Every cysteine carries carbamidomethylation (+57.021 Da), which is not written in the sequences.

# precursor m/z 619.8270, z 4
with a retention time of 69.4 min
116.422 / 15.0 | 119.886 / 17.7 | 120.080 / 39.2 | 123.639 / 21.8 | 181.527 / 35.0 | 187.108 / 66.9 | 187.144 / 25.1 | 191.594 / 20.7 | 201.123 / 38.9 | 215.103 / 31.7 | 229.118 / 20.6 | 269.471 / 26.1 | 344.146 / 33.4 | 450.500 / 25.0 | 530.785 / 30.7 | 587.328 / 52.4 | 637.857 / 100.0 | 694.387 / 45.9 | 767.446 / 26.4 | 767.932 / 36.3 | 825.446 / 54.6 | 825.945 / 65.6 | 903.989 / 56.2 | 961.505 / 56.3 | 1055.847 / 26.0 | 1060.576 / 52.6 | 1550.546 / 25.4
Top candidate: VDVEDLGVDFLTIVGHKFYGPR 90%
Chemical formula: C115H174N28O33
Monoisotopic mass: 2475.2798 Da
Precursor mass error: -0.4 ppm
Intensity explained: 69%
Order not fixed by the main ion series: V1-D2, V3-V8, G15-R22
Peak labels:
961.505: y8
1060.576: y9 +V
530.785: y9 2+
587.328: y10 2+ +I
637.857: y11 2+ +T
694.387: y12 2+ +L
767.932: y13 2+ +F
825.446: y14 2+ +D
215.103: b2 +VD
187.108: a2
201.123: internal VE-CO
229.118: internal VE
344.146: internal DVE
120.080: imm(F)
825.945: y14 2+ M+1

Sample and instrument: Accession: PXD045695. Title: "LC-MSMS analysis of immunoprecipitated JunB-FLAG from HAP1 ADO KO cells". The sample originates from Homo sapiens. Sample conditions: strain: HAP1; material: cells; genotype: ADO knockout, transfected with JUNB-FLAG plasmid; health: chronic myelogenous leukemia derived cell line; treatment: non-targeting control siRNA; dose: 25 nM siRNA; medium: IMDM; extract: JUNB-FLAG immunoprecipitation (Flag-Trap), Arg-C digest. Instrument: Orbitrap Eclipse; fragmentation: HCD.